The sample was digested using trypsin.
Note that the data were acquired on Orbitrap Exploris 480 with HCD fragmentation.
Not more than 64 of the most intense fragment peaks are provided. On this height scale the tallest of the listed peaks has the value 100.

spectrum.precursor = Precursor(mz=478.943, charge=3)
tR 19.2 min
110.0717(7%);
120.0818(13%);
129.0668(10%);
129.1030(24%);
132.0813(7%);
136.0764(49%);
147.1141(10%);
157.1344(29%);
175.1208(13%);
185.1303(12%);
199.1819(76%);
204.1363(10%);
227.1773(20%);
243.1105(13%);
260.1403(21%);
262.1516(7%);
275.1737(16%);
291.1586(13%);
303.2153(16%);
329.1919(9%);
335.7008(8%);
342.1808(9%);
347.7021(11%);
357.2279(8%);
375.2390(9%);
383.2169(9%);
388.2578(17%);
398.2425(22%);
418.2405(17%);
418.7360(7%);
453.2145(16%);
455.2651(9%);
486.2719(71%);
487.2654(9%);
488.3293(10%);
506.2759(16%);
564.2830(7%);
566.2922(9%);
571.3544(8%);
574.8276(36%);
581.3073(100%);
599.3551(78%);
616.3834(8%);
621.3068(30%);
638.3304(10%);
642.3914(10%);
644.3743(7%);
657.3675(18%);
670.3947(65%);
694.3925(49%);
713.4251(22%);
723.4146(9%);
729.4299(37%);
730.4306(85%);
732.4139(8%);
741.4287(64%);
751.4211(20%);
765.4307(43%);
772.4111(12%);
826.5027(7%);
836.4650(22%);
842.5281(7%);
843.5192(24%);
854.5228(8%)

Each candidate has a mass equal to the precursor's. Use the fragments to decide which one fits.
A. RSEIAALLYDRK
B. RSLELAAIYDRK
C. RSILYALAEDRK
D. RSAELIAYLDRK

B
Matched ions (b and y): 10 for A, 18 for B, 4 for C and 10 for D.

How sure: near certain, 99%
Assignments:
m/z 147.1141: y1 +K
m/z 303.2153: y2 +R
m/z 418.2405: y3 +D
m/z 581.3073: y4 +Y
m/z 291.1586: y4(2+)
m/z 694.3925: y5 +I
m/z 347.7021: y5(2+)
m/z 765.4307: y6 +A
m/z 383.2169: y6(2+)
m/z 836.4650: y7 +A
m/z 418.7360: y7(2+)
m/z 357.2279: b3 +RSL
m/z 486.2719: b4 +E
m/z 599.3551: b5 +L
m/z 670.3947: b6 +A
m/z 335.7008: b6(2+)
m/z 741.4287: b7 +A
m/z 854.5228: b8 +I
m/z 129.1030: y1-18
m/z 564.2830: y4-17
m/z 723.4146: b7-18
m/z 157.1344: internal-LA-28
m/z 185.1303: internal-LA
m/z 136.0764: Y immonium